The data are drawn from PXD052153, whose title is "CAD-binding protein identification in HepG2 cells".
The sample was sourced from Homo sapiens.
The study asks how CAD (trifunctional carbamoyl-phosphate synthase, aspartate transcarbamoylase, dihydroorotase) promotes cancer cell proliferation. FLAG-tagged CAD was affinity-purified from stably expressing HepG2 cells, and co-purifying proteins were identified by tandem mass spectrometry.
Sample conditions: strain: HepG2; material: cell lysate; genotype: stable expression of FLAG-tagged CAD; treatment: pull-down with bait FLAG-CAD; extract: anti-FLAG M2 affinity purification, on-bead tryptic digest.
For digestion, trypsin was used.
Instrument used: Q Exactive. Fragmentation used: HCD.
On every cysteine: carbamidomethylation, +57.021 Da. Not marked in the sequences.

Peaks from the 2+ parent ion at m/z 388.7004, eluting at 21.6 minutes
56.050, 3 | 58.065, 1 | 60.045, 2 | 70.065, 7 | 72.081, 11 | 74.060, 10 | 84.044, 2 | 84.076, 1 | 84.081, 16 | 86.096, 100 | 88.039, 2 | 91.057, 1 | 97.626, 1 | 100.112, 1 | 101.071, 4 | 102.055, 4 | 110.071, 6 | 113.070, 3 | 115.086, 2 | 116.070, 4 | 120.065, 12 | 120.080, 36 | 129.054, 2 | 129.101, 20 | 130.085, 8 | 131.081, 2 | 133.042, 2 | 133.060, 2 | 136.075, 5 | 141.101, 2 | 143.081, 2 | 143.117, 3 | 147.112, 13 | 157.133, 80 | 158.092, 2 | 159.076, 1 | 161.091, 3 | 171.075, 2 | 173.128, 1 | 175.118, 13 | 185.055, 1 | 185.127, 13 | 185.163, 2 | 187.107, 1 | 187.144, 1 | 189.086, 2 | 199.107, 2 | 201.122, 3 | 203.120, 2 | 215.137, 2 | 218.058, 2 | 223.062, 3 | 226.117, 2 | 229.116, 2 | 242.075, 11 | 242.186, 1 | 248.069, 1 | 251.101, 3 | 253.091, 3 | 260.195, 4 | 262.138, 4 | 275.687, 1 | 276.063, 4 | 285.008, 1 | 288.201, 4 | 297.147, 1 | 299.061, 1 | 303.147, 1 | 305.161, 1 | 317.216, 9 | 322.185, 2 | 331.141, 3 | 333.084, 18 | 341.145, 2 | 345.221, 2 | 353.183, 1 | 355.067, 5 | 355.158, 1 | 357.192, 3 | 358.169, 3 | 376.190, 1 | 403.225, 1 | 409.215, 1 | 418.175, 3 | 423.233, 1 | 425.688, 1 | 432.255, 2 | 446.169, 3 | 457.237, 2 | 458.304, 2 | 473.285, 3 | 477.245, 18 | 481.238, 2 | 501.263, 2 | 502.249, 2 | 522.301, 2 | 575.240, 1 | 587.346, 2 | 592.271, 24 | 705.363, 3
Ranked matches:
* ALDCGLK: confident
Modifications: only the fixed ones
Elemental formula: C32H57N9O11S
Theoretical neutral mass: 775.3898 Da
Bond coverage: 6 of 6
Precursor neutral mass: 775.386 Da
Cleavage: one end was not made by the enzyme
Identified fragments: Imm-K-NH3 84.081, Imm-L/I 86.096, Imm-D 88.039, y1-H2O 129.101, y1-NH3 130.085, Imm-C(cam) 133.042, y1 147.112, a2 157.133, b2 185.127, int(LD-CO) 201.122, int(CG) 218.058, int(LD) 229.116, y2-H2O 242.186, int(DC-CO) 248.069, y2 260.195, int(DC) 276.063, y3 317.216, int(CGL) 331.141, int(DCG) 333.084, y6^2 353.183, int(LDCG) 446.169, y4 477.245, y5-NH3 575.240, y5 592.271